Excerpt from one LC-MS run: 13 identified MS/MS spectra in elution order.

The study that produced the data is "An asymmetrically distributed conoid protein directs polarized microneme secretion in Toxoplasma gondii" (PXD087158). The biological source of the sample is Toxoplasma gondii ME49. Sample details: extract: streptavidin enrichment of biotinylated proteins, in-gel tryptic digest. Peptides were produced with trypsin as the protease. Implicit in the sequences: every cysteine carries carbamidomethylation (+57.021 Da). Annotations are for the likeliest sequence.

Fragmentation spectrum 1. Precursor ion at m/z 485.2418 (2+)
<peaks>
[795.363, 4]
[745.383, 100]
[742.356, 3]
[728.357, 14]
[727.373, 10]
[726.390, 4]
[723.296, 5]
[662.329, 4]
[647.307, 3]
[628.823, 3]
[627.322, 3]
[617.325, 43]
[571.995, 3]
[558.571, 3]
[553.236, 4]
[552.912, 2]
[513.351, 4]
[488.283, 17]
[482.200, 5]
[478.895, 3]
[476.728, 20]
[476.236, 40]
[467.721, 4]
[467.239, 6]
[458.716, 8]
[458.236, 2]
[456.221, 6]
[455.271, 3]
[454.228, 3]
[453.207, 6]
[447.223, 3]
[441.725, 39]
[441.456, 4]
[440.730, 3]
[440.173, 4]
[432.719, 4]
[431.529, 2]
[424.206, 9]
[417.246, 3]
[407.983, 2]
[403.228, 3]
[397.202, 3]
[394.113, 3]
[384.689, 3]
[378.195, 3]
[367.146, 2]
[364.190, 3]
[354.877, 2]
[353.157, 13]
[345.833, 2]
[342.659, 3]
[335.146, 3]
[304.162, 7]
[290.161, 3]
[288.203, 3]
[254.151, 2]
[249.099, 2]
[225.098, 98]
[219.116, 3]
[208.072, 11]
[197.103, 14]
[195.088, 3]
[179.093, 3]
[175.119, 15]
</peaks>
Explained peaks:
- 175.119: y1+
- 304.162: y2+
- 417.246: y3+
- 488.283: y4+
- 617.325: y5+
- 745.383: y6+
- 441.725: y7++
- 225.098: b2+
- 353.157: b3+
- 482.200: b4+
- 553.236: b5+
- 795.363: b7+
- 727.373: y6-H2O+
- 728.357: y6-NH3+
- 364.190: y6-H2O++
- 432.719: y7-H2O++
- 335.146: b3-H2O+
- 197.103: a2+
- 476.236: precursor-H2O++
- 476.728: precursor-NH3++
Rank 1: SHQEALER (99%)
PTMs: none; Chemical formula: C39H64N14O15; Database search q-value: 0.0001

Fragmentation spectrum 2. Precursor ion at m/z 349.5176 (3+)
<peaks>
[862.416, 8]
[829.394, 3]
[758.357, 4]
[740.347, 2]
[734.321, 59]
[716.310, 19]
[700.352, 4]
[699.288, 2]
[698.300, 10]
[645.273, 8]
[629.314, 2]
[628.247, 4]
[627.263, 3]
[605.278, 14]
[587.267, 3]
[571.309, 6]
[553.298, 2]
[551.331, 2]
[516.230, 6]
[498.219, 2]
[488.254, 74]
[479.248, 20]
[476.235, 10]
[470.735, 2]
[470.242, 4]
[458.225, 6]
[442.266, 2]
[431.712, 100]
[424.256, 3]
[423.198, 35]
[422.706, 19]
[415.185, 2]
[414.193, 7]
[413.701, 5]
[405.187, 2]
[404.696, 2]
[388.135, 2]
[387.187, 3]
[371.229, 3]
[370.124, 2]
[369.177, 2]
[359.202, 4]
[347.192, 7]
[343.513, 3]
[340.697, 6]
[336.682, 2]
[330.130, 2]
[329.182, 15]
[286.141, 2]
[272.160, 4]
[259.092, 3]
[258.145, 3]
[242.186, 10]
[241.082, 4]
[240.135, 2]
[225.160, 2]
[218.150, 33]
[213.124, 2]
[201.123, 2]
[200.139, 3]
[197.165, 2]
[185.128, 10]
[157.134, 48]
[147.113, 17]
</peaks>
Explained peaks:
- 147.113: y1+
- 218.150: y2+
- 347.192: y3+
- 476.235: y4+
- 605.278: y5+
- 734.321: y6+
- 862.416: y7+
- 431.712: y7++
- 488.254: y8++
- 185.128: b2+
- 442.266: b4+
- 571.309: b5+
- 700.352: b6+
- 829.394: b7+
- 200.139: y2-H2O+
- 201.123: y2-NH3+
- 329.182: y3-H2O+
- 458.225: y4-H2O+
- 587.267: y5-H2O+
- 716.310: y6-H2O+
- 422.706: y7-H2O++
- 423.198: y7-NH3++
- 479.248: y8-H2O++
- 424.256: b4-H2O+
- 213.124: b4-NH3++
- 553.298: b5-H2O+
- 157.134: a2+
- 343.513: precursor-H2O+++
- 240.135: KE-H2O internal
- 241.082: EE-H2O internal
- 242.186: LK internal
- 258.145: KE internal
- 259.092: EE internal
- 330.130: EEA internal
- 369.177: KEE-H2O internal
- 370.124: EEE-H2O internal
- 371.229: LKE internal
- 387.187: KEE internal
- 388.135: EEE internal
- 516.230: KEEE internal
Rank 1: ALKEEEEAK (99%)
PTMs: none; Chemical formula: C44H75N11O18; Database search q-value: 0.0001

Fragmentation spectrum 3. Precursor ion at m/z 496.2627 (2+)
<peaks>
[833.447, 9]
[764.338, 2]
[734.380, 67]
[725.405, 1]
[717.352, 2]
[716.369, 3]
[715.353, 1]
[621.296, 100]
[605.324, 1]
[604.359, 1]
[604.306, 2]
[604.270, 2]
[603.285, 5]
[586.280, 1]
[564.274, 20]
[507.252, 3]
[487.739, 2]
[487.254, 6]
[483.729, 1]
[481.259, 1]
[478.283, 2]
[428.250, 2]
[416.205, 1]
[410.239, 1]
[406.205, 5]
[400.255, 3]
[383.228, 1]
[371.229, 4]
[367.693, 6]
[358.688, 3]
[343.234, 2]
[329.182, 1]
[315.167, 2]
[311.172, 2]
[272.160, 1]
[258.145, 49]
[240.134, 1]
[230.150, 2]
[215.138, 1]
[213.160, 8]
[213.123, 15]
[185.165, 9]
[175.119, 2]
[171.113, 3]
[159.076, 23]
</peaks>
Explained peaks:
- 175.119: y1+
- 406.205: y4+
- 507.252: y5+
- 564.274: y6+
- 621.296: y7+
- 734.380: y8+
- 367.693: y8++
- 833.447: y9+
- 159.076: b2+
- 258.145: b3+
- 371.229: b4+
- 428.250: b5+
- 603.285: y7-H2O+
- 604.270: y7-NH3+
- 716.369: y8-H2O+
- 717.352: y8-NH3+
- 358.688: y8-H2O++
- 240.134: b3-H2O+
- 410.239: b5-H2O+
- 230.150: a3+
- 343.234: a4+
- 400.255: a5+
- 487.254: precursor-H2O++
- 171.113: AV internal
- 185.165: VL-CO internal
- 213.160: VL internal
- 329.182: LGGT internal
Rank 1: SAVLGGTSSGR (99%)
PTMs: none; Chemical formula: C39H70N14O16; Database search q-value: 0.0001

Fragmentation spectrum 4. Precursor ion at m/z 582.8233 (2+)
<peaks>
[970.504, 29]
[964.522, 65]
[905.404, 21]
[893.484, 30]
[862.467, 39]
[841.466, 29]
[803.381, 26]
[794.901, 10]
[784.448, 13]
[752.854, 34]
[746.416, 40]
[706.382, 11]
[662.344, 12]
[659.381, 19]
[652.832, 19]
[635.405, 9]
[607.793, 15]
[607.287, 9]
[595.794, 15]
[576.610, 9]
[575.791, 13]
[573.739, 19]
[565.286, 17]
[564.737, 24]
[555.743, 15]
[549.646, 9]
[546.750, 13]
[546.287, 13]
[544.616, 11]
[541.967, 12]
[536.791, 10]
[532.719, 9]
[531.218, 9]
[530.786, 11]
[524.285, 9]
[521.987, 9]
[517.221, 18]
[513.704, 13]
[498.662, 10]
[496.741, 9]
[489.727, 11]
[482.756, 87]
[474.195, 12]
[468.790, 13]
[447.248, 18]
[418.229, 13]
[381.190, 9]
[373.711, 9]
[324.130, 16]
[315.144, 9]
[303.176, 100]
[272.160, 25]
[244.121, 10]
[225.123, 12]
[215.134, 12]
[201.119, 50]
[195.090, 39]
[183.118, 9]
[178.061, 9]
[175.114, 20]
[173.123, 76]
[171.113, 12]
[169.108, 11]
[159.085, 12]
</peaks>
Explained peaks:
- 303.176: y2+
- 659.381: y5+
- 746.416: y6+
- 373.711: y6++
- 893.484: y7+
- 447.248: y7++
- 964.522: y8+
- 272.160: b3+
- 862.467: b8+
Rank 1: TVAFSIKDQR (99%)
PTMs: none; Chemical formula: C51H85N15O16; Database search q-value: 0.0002

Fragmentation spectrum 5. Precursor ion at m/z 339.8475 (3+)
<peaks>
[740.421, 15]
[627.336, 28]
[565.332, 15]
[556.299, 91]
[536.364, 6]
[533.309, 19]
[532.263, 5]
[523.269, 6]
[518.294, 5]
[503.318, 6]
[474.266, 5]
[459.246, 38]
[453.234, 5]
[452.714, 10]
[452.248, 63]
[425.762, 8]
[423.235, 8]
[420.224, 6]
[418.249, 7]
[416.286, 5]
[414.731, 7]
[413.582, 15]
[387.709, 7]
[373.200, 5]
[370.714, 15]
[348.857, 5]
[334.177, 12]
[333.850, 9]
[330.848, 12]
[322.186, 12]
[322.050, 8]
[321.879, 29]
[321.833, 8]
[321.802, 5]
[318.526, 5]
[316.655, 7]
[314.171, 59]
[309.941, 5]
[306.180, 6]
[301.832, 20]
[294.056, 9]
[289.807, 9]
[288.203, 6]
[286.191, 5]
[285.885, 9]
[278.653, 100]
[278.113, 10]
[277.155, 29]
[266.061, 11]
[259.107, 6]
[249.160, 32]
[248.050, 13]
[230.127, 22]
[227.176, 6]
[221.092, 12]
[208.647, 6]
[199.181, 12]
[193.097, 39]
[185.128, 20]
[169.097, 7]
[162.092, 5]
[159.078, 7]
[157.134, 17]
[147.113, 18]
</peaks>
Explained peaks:
- 322.186: y2+
- 459.246: y3+
- 230.127: y3++
- 556.299: y4+
- 278.653: y4++
- 627.336: y5+
- 314.171: y5++
- 740.421: y6+
- 370.714: y6++
- 452.248: y7++
- 301.832: y7+++
- 278.113: b3+
- 157.134: LA-CO internal
- 169.097: AP internal
- 185.128: LA internal
- 193.097: GY-CO internal
- 221.092: GY internal
- 249.160: YL-CO internal
- 277.155: YL internal
- 334.177: GYL internal
Rank 1: GGYLAPHFR (99%)
PTMs: none; Chemical formula: C48H68N14O11; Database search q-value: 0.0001

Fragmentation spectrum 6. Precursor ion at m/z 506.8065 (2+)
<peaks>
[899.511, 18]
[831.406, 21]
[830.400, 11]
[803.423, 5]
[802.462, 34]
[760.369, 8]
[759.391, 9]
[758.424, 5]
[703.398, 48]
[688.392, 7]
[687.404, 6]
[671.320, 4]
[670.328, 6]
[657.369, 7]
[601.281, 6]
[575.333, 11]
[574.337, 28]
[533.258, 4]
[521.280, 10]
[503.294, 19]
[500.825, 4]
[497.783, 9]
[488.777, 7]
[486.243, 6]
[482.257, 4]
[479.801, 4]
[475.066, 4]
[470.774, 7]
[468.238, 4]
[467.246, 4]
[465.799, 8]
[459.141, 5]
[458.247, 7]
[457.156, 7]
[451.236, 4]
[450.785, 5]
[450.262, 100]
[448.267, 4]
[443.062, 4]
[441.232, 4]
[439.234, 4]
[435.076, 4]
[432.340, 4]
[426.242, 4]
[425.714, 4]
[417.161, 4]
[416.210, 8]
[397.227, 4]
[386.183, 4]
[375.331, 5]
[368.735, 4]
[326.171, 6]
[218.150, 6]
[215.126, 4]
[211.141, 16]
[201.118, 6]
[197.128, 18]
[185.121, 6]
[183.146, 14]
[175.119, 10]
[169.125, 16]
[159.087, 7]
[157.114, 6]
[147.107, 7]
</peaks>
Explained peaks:
- 218.150: y2+
- 703.398: y7+
- 802.462: y8+
- 899.511: y9+
- 450.262: y9++
- 211.141: b2+
- 183.146: a2+
- 326.171: PVE internal
Rank 1: LPVEAATLAK (85%)
PTMs: none; Chemical formula: C46H81N11O14; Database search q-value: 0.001

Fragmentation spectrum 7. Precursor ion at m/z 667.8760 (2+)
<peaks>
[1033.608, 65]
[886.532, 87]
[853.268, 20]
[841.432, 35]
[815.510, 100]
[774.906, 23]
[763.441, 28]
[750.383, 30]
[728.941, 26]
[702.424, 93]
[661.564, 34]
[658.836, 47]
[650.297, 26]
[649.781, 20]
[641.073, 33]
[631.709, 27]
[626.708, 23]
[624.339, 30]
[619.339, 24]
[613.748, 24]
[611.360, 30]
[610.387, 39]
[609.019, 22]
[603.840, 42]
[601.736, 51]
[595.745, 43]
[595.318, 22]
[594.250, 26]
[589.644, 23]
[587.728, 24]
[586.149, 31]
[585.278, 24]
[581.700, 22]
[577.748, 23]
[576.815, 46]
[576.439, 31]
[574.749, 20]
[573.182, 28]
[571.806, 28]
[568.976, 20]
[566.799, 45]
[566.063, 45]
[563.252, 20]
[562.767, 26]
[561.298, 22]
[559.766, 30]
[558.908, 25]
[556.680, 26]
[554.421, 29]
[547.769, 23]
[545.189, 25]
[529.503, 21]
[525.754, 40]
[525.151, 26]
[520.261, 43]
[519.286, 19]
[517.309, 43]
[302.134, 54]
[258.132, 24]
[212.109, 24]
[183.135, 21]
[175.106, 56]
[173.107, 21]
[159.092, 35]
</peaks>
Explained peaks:
- 702.424: y6+
- 815.510: y7+
- 886.532: y8+
- 1033.608: y9+
- 517.309: y9++
- 302.134: b3+
- 571.806: b11-H2O++
Rank 1: SDVFALGQTLKR (90%)
PTMs: none; Chemical formula: C59H99N17O18; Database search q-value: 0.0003

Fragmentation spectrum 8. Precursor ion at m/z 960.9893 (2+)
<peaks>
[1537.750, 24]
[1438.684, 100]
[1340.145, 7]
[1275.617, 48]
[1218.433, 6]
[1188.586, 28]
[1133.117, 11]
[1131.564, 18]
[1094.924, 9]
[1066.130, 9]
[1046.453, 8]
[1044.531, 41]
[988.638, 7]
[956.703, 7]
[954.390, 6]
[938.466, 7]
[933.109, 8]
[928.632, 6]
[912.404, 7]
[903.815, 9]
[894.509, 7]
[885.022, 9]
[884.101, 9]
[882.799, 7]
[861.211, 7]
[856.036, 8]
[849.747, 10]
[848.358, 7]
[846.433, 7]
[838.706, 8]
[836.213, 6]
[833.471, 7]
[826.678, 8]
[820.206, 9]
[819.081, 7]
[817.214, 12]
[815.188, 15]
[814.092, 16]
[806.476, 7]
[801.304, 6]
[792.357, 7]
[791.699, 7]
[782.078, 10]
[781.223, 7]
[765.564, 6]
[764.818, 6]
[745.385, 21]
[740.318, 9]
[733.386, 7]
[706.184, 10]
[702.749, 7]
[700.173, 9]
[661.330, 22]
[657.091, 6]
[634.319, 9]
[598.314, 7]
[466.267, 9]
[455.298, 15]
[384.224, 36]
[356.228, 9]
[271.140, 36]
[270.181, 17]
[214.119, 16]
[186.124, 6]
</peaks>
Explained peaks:
- 745.385: y7+
- 846.433: y8+
- 1044.531: y10+
- 1131.564: y11+
- 1188.586: y12+
- 1275.617: y13+
- 1438.684: y14+
- 1537.750: y15+
- 214.119: b2+
- 271.140: b3+
- 384.224: b4+
- 733.386: b7+
- 466.267: b5-NH3+
- 186.124: a2+
- 356.228: a4+
- 270.181: VGL internal
Rank 1: NVGLVYSGSPTTPEVASSR (99%)
PTMs: none; Chemical formula: C82H133N23O30; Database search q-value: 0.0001

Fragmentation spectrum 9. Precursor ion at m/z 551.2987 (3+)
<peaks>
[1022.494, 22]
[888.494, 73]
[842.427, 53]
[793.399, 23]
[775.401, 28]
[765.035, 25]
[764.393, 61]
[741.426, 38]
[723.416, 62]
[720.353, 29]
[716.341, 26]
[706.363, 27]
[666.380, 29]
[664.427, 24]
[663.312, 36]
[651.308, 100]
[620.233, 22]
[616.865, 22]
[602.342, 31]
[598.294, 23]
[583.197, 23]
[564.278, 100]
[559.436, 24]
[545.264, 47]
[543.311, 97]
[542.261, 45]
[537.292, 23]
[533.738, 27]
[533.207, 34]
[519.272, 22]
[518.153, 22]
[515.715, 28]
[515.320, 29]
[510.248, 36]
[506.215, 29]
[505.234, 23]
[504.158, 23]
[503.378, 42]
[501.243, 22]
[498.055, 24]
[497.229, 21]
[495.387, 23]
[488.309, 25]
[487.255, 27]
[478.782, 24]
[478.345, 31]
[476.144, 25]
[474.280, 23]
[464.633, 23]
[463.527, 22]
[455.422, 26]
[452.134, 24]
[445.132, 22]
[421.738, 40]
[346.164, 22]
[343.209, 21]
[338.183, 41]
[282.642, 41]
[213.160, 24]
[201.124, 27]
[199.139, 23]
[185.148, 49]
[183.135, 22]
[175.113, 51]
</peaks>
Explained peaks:
- 338.183: y2+
- 564.278: y4+
- 282.642: y4++
- 651.308: y5+
- 764.393: y6+
- 741.426: b7+
- 888.494: b8+
- 723.416: b7-H2O+
Rank 1: RLSSVPTFLSPEYR (90%)
PTMs: none; Chemical formula: C75H118N20O22; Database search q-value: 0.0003

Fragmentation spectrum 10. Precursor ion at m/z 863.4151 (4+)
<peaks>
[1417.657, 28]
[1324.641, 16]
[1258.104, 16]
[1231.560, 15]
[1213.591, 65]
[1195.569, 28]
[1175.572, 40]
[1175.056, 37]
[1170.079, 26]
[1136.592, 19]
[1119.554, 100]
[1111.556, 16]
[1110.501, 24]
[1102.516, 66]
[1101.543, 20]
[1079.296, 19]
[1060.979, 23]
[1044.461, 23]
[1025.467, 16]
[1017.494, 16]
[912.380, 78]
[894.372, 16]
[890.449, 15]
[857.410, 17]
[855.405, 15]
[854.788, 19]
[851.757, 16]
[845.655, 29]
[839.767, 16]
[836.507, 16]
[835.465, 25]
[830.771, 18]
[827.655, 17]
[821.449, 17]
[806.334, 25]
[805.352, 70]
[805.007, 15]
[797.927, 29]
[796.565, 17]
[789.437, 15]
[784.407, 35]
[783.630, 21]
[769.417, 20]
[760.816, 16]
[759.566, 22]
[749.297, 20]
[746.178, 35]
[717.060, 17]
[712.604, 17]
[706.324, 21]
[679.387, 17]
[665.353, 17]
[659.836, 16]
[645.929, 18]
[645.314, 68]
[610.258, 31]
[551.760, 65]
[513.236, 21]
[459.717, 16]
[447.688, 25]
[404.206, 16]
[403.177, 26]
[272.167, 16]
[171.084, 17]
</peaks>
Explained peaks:
- 272.167: y2+
- 645.314: y6+
- 805.352: y7+
- 403.177: y7++
- 459.717: y8++
- 1102.516: y10+
- 551.760: y10++
- 1231.560: y11+
- 1417.657: y13+
- 1119.554: y21++
- 1170.079: y22++
- 1213.591: y23++
- 610.258: b6+
- 912.380: b9+
- 1025.467: b10+
- 513.236: b10++
- 1017.494: b20++
- 1175.056: b23++
- 894.372: b9-H2O+
- 447.688: b9-H2O++
- 1101.543: b22-H2O++
- 1258.104: b25-H2O++
Rank 1: HGSEAQSSQLSTPSSLLSHVSVEPSLCGGQMPR (90%)
PTMs: only the fixed ones; Chemical formula: C142H232N44O52S2; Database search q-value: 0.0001

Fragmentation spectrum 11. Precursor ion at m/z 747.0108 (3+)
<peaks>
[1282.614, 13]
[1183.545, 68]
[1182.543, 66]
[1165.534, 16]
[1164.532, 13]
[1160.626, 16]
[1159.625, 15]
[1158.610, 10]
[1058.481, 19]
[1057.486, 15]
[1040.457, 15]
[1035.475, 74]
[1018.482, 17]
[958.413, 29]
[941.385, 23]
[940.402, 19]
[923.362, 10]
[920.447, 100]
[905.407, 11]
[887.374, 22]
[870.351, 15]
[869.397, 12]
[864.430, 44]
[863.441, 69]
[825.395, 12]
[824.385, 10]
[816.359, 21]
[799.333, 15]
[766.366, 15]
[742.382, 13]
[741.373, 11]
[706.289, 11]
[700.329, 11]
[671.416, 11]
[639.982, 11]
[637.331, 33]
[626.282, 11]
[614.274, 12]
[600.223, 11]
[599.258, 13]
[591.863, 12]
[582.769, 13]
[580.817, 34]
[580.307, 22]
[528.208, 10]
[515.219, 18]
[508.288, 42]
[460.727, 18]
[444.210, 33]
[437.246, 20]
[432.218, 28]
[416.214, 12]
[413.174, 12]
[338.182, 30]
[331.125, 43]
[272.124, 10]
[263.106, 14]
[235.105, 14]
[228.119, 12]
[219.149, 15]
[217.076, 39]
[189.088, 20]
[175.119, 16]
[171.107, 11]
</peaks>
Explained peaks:
- 175.119: y1+
- 338.182: y2+
- 508.288: y4+
- 637.331: y5+
- 766.366: y6+
- 432.218: y7++
- 920.447: y8+
- 460.727: y8++
- 1035.475: y9+
- 1182.543: y10+
- 331.125: b3+
- 444.210: b4+
- 887.374: b9+
- 958.413: b10+
- 1057.486: b11+
- 1164.532: y10-H2O+
- 582.769: y10-H2O++
- 870.351: b9-NH3+
- 940.402: b10-H2O+
- 941.385: b10-NH3+
- 1040.457: b11-NH3+
- 189.088: a2+
- 416.214: a4+
- 272.124: AEA internal
- 1058.481: b11+ isotope
- 1165.534: y10-H2O+ isotope
- 1183.545: y10+ isotope
Rank 1: SENIGDAEAAVFDGPEEAVYR (99%)
PTMs: none; Chemical formula: C96H143N25O37; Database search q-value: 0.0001

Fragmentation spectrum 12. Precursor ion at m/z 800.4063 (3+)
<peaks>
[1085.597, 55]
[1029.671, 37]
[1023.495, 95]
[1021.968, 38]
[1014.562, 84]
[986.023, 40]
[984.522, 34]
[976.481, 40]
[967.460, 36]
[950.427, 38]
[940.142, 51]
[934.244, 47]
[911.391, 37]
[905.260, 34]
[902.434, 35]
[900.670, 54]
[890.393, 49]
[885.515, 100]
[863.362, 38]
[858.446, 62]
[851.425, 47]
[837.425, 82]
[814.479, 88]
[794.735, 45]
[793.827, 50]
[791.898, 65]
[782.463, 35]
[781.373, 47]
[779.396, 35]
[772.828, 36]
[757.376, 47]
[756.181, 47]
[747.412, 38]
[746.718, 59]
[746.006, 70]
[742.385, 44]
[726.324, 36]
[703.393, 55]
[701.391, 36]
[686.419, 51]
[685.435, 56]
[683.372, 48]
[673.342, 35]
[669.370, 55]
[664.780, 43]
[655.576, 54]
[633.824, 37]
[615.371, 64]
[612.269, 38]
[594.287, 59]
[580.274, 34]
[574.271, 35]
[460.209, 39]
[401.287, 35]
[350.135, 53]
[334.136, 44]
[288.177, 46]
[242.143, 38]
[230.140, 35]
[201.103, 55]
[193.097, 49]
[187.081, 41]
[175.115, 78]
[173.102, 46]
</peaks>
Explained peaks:
- 401.287: y3+
- 685.435: y6+
- 814.479: y7+
- 885.515: y8+
- 1014.562: y9+
- 1085.597: y10+
- 837.425: b7+
- 1023.495: b9+
- 950.427: b18++
- 794.735: precursor-NH3+++
Rank 1: GHWTEILGEFGSAEAEANVILR (90%)
PTMs: none; Chemical formula: C107H163N29O34; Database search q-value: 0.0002

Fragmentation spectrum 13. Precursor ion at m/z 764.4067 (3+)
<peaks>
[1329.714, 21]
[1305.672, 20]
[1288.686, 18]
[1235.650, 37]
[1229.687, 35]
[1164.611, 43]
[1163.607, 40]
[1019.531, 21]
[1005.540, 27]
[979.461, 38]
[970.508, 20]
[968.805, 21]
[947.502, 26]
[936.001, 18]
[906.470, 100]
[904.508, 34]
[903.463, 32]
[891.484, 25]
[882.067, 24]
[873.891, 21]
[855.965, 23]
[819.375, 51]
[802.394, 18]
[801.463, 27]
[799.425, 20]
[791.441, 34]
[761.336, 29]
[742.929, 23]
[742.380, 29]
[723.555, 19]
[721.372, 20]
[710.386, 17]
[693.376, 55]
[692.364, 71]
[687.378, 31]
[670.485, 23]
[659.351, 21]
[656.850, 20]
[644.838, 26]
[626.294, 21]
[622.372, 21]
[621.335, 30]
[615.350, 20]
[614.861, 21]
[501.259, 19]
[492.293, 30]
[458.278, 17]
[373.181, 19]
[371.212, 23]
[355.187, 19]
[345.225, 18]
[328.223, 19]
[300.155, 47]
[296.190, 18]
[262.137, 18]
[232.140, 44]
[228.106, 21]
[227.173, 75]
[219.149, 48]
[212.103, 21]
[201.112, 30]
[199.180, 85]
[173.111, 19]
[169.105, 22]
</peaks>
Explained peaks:
- 232.140: y2+
- 345.225: y3+
- 492.293: y4+
- 621.335: y5+
- 791.441: y7+
- 906.470: y8+
- 1163.607: y11+
- 1305.672: y13+
- 903.463: y18++
- 227.173: b2+
- 328.223: b3+
- 199.180: a2+
- 300.155: VAE internal
- 1164.611: y11+ isotope
Rank 1: LITASPAFNAAAGSIDVAEFLGR (99%)
PTMs: none; Chemical formula: C103H163N27O32; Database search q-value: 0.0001